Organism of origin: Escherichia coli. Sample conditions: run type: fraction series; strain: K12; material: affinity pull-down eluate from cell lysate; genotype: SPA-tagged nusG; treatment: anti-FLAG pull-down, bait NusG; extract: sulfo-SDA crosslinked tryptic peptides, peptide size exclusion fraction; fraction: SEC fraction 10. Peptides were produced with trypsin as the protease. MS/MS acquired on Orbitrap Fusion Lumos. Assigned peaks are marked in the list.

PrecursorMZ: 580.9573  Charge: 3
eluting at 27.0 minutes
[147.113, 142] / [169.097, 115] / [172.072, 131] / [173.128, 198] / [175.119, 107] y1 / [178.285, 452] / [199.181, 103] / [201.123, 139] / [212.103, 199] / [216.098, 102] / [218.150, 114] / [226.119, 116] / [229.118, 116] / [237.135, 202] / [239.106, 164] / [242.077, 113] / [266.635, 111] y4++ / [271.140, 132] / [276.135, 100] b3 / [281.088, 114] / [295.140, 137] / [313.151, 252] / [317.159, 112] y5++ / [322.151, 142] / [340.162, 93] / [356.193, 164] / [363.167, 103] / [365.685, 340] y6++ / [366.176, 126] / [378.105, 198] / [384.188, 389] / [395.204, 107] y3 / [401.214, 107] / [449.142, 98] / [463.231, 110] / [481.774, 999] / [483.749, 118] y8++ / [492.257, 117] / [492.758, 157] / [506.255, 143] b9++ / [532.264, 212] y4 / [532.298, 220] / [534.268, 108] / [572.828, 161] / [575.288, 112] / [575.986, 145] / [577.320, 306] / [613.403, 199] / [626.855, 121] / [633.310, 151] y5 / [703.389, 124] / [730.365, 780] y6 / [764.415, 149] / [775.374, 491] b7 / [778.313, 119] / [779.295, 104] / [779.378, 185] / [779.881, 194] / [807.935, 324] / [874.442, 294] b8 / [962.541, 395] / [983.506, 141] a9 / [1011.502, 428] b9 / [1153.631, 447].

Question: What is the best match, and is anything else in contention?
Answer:
1) AGFEVRDVHPTHYGR: 99%

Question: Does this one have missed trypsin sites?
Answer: 1 left uncut: after R6.

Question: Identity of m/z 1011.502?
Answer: What appears at m/z 1011.502 is b9, namely the first 9 residues (AGFEVRDVH), charge 1+.

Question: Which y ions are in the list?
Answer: y1, y3, y4, y5, y6 and y8.